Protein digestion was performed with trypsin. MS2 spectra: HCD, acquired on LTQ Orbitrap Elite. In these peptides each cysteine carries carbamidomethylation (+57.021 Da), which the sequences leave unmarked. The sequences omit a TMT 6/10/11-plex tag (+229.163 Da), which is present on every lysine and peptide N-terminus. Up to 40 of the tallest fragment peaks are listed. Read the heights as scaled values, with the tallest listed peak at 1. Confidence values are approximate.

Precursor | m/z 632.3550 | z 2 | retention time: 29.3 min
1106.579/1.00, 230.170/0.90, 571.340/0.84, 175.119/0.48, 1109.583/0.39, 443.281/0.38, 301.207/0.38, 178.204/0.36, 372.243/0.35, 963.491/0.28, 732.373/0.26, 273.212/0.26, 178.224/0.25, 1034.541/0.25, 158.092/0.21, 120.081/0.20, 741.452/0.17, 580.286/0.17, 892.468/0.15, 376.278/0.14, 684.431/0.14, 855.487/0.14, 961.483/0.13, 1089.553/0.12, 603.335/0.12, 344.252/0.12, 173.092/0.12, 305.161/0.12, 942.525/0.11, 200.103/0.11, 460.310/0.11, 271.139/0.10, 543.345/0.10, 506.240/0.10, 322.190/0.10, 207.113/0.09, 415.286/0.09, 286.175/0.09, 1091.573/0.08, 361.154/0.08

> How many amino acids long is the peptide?
Length: 10 residues.

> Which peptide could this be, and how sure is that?
AAAQIGNSFR 0.99

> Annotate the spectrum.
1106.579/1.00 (none), 230.170/0.90 (cleaved tag), 571.340/0.84 (b4), 175.119/0.48 (y1), 1109.583/0.39 (none), 443.281/0.38 (b3), 301.207/0.38 (b1), 178.204/0.36 (none), 372.243/0.35 (b2), 963.491/0.28 (y9), 732.373/0.26 (none), 273.212/0.26 (a1), 178.224/0.25 (none), 1034.541/0.25 (none), 158.092/0.21 (y1-NH3), 120.081/0.20 (Imm-F), 741.452/0.17 (b6), 580.286/0.17 (y5), 892.468/0.15 (y8), 376.278/0.14 (none), 684.431/0.14 (b5), 855.487/0.14 (b7), 961.483/0.13 (none), 1089.553/0.12 (none), 603.335/0.12 (none), 344.252/0.12 (a2), 173.092/0.12 (none), 305.161/0.12 (y2-NH3), 942.525/0.11 (b8), 200.103/0.11 (AQ internal), 460.310/0.11 (none), 271.139/0.10 (AAQ internal), 543.345/0.10 (a4), 506.240/0.10 (y4-NH3), 322.190/0.10 (y2), 207.113/0.09 (none), 415.286/0.09 (a3), 286.175/0.09 (none), 1091.573/0.08 (none), 361.154/0.08 (none)

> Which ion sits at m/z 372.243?
m/z 372.243: b2, the first 2 residues (AA), charge 1+.

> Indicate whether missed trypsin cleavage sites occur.
Missed sites: 0.

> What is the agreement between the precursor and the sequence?
Calculated m/z 632.3540 implies an error of +1.6 ppm.

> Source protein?
Glycine--tRNA ligase (Gars1, Q9CZD3), residues 312 to 321.